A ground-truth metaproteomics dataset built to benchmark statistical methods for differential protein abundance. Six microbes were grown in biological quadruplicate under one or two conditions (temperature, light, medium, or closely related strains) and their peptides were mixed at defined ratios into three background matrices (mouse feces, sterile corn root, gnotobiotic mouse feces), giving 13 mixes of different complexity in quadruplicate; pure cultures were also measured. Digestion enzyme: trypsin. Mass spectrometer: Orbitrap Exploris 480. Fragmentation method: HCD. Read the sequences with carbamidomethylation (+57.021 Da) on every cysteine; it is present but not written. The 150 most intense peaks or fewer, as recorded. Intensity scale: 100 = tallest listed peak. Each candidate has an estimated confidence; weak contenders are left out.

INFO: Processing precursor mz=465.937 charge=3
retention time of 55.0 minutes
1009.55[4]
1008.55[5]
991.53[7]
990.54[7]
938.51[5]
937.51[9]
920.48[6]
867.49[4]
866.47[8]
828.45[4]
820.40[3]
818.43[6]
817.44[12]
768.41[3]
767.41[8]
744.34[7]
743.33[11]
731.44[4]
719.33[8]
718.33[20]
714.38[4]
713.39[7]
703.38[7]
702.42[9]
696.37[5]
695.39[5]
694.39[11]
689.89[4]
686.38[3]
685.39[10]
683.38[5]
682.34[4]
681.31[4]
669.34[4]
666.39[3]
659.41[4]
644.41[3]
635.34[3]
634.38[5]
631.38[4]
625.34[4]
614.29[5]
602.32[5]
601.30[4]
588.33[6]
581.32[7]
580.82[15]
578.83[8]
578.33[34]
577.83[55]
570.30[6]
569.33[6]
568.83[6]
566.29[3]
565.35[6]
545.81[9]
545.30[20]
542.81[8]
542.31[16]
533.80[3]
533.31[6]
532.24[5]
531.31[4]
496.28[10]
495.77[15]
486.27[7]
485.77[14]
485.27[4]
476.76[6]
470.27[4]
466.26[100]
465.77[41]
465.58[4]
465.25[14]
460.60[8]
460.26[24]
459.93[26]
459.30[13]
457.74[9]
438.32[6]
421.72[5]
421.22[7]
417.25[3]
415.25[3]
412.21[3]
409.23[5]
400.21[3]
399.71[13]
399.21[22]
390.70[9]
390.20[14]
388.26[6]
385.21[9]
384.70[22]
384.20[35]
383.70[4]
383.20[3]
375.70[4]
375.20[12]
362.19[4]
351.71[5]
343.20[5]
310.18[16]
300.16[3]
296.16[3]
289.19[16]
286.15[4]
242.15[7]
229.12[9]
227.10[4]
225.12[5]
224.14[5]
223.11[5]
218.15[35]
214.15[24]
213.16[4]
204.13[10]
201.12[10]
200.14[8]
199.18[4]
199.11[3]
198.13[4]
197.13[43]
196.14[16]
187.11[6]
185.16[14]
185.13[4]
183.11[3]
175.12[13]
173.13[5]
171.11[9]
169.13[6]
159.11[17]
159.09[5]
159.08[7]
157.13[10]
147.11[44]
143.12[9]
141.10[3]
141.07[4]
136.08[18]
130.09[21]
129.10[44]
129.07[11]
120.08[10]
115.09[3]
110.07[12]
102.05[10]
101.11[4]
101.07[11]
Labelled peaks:
y1 +K 147.11
y2 +A 218.15
y3 +A 289.19
y4 +V 388.26
y5 +A 459.30
y6 +E 588.33
y7 +P 685.39
y7²⁺ 343.20
y9²⁺ +RE 485.77
y10²⁺ +L 542.31
y11²⁺ +A 577.83
y12²⁺ +I 634.38
b2 +QI 242.15
b8 937.51
b9 +A 1008.55
y1-H2O 129.10
y1-NH3 130.09
y2-H2O 200.14
y2-NH3 201.12
y8-NH3²⁺ 399.21
y9-H2O²⁺ 476.76
y10-H2O²⁺ 533.31
y10-NH3²⁺ 533.80
y11-H2O²⁺ 568.83
b2-H2O 224.14
b2-NH3 225.12
b3-NH3 296.16
b5-NH3 565.35
b6-NH3 694.39
b8-NH3 920.48
b9-H2O 990.54
b9-NH3 991.53
b9-H2O²⁺ 495.77
b10-H2O²⁺ 545.30
b11-H2O²⁺ 580.82
a1 101.07
a2 214.15
p-H2O³⁺ 459.93
p-NH3³⁺ 460.26
int AV-CO 143.12
int IA-CO 157.13
int AV 171.11
int IA 185.13
int EP-CO 199.11
int EP 227.10
int RE 286.15
int EAV 300.16
int REP 383.20
int ALRE 470.27
immonium K 101.11
immonium E 102.05
y8-NH3²⁺ 13C 399.71
y8-NH3²⁺ 13C2 400.21
y9²⁺ 13C 486.27
b9-H2O²⁺ 13C 496.28
b10-H2O²⁺ 13C 545.81
y11-H2O²⁺ 13C 569.33
y11²⁺ 13C 578.33
y11²⁺ 13C2 578.83
b11-H2O²⁺ 13C 581.32
b6-NH3 13C 695.39
b8 13C 938.51
b9 13C 1009.55
First choice: QIALREPEAVAAK
How sure: 0.99
Alternative assignments: none found
Molecular formula: C61H106N18O19
Calculated mass: 1394.7882 Da
Order not shown by the fragments: R5-E6